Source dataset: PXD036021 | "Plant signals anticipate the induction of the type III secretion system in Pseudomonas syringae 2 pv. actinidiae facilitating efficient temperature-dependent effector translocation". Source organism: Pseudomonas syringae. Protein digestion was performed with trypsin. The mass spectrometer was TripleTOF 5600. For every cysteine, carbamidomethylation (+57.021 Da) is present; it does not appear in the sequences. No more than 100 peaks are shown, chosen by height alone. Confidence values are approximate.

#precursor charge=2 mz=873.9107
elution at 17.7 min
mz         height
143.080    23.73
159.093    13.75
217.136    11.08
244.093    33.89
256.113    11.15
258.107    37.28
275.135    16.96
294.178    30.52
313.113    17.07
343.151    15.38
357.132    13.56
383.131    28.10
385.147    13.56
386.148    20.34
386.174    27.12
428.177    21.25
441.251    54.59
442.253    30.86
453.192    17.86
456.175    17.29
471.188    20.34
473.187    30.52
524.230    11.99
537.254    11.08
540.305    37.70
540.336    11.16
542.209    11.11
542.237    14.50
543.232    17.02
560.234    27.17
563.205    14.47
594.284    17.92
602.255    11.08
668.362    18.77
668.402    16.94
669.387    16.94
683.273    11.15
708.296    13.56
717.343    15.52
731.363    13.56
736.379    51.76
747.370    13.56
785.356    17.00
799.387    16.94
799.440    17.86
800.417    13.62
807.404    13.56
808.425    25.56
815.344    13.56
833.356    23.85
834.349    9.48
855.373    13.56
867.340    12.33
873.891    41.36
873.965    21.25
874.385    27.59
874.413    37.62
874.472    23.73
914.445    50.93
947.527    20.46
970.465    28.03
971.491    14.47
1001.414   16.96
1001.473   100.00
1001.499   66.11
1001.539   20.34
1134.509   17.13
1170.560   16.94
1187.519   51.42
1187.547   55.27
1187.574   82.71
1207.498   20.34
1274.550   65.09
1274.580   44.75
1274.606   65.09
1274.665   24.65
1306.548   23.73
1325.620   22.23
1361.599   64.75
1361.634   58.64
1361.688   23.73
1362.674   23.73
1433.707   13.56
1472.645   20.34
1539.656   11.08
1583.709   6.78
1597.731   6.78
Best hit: AADQSSWSDMQVFFK (firm, 99%)
Modified residues: none; Chemical formula: C78H111N19O25S; Theoretical neutral mass: 1745.7719 Da; Precursor error: +20.0 ppm; Explained intensity: 32%; Backbone bonds with an ion: 9 of 14; Measured neutral mass: 1745.807 Da; Residues the ladder does not order: D9-V12, F14-K15
Matched peaks:
ion	m/z
b_2+	143.080
imm W	159.093
b_3+	258.107
y_2+	294.178
b_4+	386.174
y_3+	441.251
y_3+ M+1	442.253
b_5-NH3+	456.175
b_6+	560.234
y_9++	594.284
b_8-H2O+	815.344
b_8+	833.356
prec++	873.891
y_7+	914.445
y_8+	1001.473
y_9+	1187.547
y_10+	1274.580
b_12+	1306.548
y_11+	1361.634
y_12-NH3+	1472.645